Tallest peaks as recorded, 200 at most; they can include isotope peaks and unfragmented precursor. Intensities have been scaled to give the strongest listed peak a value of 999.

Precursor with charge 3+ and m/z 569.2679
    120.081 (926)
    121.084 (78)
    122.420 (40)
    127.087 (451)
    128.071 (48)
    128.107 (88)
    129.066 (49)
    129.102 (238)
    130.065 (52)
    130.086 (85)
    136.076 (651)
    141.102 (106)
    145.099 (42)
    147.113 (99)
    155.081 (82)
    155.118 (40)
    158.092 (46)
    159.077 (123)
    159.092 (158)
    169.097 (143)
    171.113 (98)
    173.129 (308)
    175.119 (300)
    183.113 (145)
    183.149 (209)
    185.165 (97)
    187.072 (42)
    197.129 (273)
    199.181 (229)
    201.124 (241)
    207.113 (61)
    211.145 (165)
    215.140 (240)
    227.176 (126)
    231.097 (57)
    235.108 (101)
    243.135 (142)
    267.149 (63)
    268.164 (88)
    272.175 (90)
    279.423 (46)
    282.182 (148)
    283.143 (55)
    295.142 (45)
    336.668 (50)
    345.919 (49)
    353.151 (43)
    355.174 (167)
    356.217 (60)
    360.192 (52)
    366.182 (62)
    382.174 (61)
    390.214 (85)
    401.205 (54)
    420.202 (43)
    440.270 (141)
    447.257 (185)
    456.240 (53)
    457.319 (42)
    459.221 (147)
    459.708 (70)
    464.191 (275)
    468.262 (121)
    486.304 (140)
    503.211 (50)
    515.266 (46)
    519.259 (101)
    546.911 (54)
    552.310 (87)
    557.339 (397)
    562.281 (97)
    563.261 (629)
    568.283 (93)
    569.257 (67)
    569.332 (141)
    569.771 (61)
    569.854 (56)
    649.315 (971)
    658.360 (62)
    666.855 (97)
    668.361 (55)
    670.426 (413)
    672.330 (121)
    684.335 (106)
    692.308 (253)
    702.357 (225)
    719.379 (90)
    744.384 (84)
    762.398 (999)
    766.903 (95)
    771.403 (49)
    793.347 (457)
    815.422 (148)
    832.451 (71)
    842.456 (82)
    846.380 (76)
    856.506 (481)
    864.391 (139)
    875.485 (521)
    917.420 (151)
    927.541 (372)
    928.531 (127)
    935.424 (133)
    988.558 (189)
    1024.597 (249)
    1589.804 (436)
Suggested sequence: EIAYFFAATEVC[Carbamidomethyl]ER (prob. 99%)
PTMs: carbamidomethylation on C12 | Theoretical neutral mass: 1704.7818 Da | Mass error: +0.1 ppm | Bond coverage: 8 of 13 | Stretches of unproven order: E1-I2, A3-F6, C12-E13
Fragment assignments: [(120.081, "imm F"), (121.084, "imm F+i"), (136.076, "imm Y"), (158.092, "y1-NH3"), (175.119, "y1"), (215.140, "a2"), (243.135, "b2"), (366.182, "internal FFA"), (382.174, "internal AYF"), (401.205, "internal ATEV"), (459.221, "b4-H2O"), (459.708, "y8-NH3(2+)"), (464.191, "y3"), (563.261, "y4"), (692.308, "y5"), (793.347, "y6"), (846.380, "y7-H2O"), (864.391, "y7"), (917.420, "y8-H2O"), (935.424, "y8")]

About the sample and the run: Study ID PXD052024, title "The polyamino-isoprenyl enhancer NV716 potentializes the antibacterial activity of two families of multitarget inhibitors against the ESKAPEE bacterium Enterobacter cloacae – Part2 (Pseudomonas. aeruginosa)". The material is from Pseudomonas aeruginosa BWHPSA046. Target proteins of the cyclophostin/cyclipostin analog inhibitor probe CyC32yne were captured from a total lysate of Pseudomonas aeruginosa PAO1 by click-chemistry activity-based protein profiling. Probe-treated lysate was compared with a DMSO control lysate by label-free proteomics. Protease for the digest: trypsin. The instrument was Q Exactive Plus. Note that fragments of known charge are reported as if singly charged.